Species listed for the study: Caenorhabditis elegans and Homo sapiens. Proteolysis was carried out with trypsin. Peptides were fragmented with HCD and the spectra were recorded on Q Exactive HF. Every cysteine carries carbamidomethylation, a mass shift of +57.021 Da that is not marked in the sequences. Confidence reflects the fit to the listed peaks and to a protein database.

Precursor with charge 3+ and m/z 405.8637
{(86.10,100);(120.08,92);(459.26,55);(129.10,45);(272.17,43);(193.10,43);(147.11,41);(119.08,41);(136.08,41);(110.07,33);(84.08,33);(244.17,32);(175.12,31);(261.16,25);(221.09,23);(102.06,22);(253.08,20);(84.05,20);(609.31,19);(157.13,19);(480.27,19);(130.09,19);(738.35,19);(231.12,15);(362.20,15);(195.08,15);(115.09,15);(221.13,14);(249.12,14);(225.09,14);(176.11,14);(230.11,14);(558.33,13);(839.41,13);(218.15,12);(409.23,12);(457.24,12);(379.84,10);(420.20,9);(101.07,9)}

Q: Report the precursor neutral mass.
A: In daltons, 1214.569, from (m/z − 1.00728) × 3.

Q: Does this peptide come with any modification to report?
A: The answer is no.

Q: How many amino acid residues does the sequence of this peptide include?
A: The peptide is 10 residues long.

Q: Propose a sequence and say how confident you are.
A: TQFTEEAHPR - near certain, 99%

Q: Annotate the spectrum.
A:
- F immonium, 120.08
- y2, 272.17
- H immonium, 110.07
- y1, 175.12
- E immonium, 102.06
- E-H2O immonium, 84.05
- y5, 609.31
- y4, 480.27
- y6, 738.35
- b2, 230.11
- y7, 839.41
- y3, 409.23
- y7++, 420.20
- Q immonium, 101.07

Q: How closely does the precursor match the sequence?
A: We calculate m/z 405.8633, so the error is +1.0 ppm.